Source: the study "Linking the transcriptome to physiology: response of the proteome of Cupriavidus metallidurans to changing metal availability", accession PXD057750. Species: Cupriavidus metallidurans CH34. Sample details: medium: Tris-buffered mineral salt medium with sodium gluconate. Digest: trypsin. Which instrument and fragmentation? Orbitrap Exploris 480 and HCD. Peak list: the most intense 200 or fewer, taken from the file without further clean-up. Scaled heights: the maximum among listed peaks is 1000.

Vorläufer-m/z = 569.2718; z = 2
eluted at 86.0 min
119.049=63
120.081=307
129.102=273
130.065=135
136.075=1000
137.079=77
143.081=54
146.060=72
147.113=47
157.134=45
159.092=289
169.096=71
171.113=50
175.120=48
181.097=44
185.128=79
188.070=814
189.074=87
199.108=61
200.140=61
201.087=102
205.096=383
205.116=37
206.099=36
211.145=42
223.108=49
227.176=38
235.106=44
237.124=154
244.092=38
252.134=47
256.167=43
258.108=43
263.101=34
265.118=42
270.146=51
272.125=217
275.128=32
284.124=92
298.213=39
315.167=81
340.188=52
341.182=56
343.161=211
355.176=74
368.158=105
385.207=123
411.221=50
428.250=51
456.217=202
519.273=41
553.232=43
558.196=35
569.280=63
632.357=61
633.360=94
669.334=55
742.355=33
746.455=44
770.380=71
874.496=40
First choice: AKDPAWTYW (likely, 65%); or another sequence or form (unlikely, 35%)
Neutral mass: 1136.529 Da
Peak annotations: 205.10 = y(1), 368.16 = y(2), 200.14 = b(2), 315.17 = b(3), 669.33 = b(6), 770.38 = b(7), 284.12 = internal DPA, 341.18 = internal KDP, 355.18 = internal PAW, 136.08 = imm. Y, 159.09 = imm. W, 137.08 = imm. Y 13C, 206.10 = y(1) 13C